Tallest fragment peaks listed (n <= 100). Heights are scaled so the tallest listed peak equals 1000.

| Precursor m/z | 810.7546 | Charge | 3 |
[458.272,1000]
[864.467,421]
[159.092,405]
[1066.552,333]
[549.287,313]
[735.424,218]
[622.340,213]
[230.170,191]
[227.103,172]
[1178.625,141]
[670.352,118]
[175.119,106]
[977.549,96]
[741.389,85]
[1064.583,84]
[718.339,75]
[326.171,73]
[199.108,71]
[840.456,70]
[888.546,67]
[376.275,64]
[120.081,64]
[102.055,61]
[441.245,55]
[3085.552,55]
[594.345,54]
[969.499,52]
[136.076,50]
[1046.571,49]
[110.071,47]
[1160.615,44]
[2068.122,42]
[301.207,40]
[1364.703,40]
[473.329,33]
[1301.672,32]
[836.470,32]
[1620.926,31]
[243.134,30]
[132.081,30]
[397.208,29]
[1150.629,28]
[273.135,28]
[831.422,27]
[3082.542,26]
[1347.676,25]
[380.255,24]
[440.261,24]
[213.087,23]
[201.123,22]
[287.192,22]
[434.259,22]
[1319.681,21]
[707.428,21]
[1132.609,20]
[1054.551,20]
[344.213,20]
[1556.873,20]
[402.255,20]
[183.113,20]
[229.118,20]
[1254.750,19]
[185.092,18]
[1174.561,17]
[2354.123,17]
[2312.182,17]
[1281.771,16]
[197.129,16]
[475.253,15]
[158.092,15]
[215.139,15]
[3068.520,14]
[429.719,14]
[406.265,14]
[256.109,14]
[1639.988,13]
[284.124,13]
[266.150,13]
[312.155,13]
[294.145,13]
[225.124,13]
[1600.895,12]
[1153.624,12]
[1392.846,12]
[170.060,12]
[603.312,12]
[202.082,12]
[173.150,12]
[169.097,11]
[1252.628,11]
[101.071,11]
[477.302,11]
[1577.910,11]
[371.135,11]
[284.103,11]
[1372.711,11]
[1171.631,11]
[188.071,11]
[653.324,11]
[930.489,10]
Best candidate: (tmt)-ATGYLELSNWPEVAPDPSVR 99%
PTMs: a TMT 6/10/11-plex tag on the N-terminus; Molecular formula: C107[13C]4H169N26[15N]O34; Precursor error: -0.4 ppm; Source protein: AP-3 complex subunit beta-1 (AP3B1, O00203); Order taken from the database: G3-Y4, P15-D16, P17-V19
Assignments:
y1: 175.119
y4: 458.272
y6: 670.352
y7: 741.389
y8: 840.456
y9: 969.499
y10: 1066.552
y11: 1252.628
b1: 301.207
b2: 402.255
b4: 622.340
b5: 735.424
b6: 864.467
b7: 977.549
b8: 1064.583
b9: 1178.625
b10: 1364.703
y1-NH3: 158.092
y4-H2O: 440.261
y4-NH3: 441.245
y6-NH3: 653.324
b8-H2O: 1046.571
b9-H2O: 1160.615
b10-NH3: 1347.676
a4: 594.345
a5: 707.428
a6: 836.470
a9: 1150.629
internal AP: 169.097
internal LS-H2O: 183.113
internal PS: 185.092
internal PE-CO: 199.108
internal LS: 201.123
internal SN: 202.082
internal PD: 213.087
internal LE-CO: 215.139
internal LE-H2O: 225.124
internal PE: 227.103
internal EV: 229.118
internal LE: 243.134
internal APD: 284.124
internal PEV: 326.171
internal PEVA: 397.208
E immonium: 102.055
Y immonium: 136.076
W immonium: 159.092
whole tag: 230.170

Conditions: The sample under study is from Homo sapiens. Conditions of this sample: material: esophageal biopsy; multiplexed: Barrett's esophagus, paired adjacent normal and non-Barrett's control biopsies. The digest was prepared with trypsin. Instrument used: Q Exactive HF-X. Processing: isotope clusters collapsed and converted to charge 1; other peaks left as measured.